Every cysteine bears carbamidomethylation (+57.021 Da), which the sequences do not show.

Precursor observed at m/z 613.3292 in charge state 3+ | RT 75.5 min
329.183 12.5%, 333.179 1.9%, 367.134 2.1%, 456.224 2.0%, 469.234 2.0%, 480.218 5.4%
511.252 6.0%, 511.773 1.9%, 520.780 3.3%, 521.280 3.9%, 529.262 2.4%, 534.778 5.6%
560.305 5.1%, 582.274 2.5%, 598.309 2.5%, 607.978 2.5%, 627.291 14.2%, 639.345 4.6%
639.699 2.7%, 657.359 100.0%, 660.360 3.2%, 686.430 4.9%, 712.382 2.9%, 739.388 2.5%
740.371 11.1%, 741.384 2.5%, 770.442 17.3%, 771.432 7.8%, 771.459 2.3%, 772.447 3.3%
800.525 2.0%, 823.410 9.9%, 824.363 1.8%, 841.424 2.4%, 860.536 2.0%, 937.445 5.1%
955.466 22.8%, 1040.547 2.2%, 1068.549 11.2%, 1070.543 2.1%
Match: GDHGIFITNIIPGGIADK, 99%
Mods: none
Formula: C83H132N22O25
Mass error: -4.1 ppm
Bond coverage: 10 of 17
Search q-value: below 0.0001
Observed mass: 1836.966 Da
Interpreted peaks: 333.179 (y3) | 560.305 (y6) | 657.359 (y7) | 329.183 (y7++) | 770.442 (y8) | 367.134 (b4) | 480.218 (b5) | 627.291 (b6) | 740.371 (b7) | 841.424 (b8) | 955.466 (b9) | 1068.549 (b10) | 534.778 (b10++) | 639.345 (y7-H2O) | 823.410 (b8-H2O) | 469.234 (b9-H2O++) | 712.382 (a7) | 511.252 (internal PGGIAD)

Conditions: The sample was prepared from Adineta vaga. Digest: trypsin. Analysis was carried out on timsTOF Pro.